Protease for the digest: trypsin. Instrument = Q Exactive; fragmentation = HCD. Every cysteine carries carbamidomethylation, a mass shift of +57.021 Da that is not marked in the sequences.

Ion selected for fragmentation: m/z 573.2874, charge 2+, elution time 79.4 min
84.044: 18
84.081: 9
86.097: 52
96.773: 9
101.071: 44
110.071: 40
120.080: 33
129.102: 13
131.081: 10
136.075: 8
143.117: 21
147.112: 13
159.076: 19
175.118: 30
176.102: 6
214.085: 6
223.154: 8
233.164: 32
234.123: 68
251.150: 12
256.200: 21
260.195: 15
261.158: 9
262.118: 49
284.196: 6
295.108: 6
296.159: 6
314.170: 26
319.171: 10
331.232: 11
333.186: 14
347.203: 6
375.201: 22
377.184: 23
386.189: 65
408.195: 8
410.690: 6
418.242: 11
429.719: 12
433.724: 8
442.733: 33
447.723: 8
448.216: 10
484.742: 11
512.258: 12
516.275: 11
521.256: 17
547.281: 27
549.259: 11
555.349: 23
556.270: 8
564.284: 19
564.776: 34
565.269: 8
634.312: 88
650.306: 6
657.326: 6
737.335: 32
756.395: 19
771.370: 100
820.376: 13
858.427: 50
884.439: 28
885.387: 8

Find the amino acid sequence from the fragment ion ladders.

Precursor m/z = 573.2874, charge = 2+, neutral mass = 1144.560 Da.

In the y series, reading runs from the C-terminus and begins at water plus a proton (19.018):
y1 175.118: +156.100 = R
y3 347.203: +172.085 = a gap, perhaps A + T
y4 418.242: +71.039 = A
y5 547.281: +129.039 = E
y6 634.312: +87.031 = S
y7 771.370: +137.058 = H
Last y -> MH+ (whole peptide): 374.20 = an unassigned stretch

b ladder from the N-terminus, baseline proton = 1.007:
b2 262.118: +261.111 = a gap, perhaps F + N
b3 375.201: +113.083 = L/I
b4 512.258: +137.057 = H

What the steps support is <261.111>LHSEA<172.085>R; they leave the rest open. L is written for L/I.

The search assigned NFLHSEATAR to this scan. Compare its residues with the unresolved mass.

- NF: calculated 261.111, observed 261.111
- TA: calculated 172.085, observed 172.085
The whole peptide comes to 1144.563 Da, against 1144.560 measured.

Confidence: 0.99
Assignments: 84.04 -> immonium E-H2O; 86.10 -> immonium L/I; 110.07 -> immonium H; 120.08 -> immonium F; 175.12 -> y1; 223.15 -> LH-CO internal; 233.16 -> FL-CO internal; 234.12 -> a2; 251.15 -> LH internal; 261.16 -> FL internal; 262.12 -> b2; 347.20 -> y3; 375.20 -> b3; 377.18 -> y7-H2O++; 386.19 -> y7++; 418.24 -> y4; 433.72 -> y8-H2O++; 442.73 -> y8++; 512.26 -> b4; 547.28 -> y5; 564.28 -> parent-H2O++; 564.78 -> parent-NH3++; 634.31 -> y6; 771.37 -> y7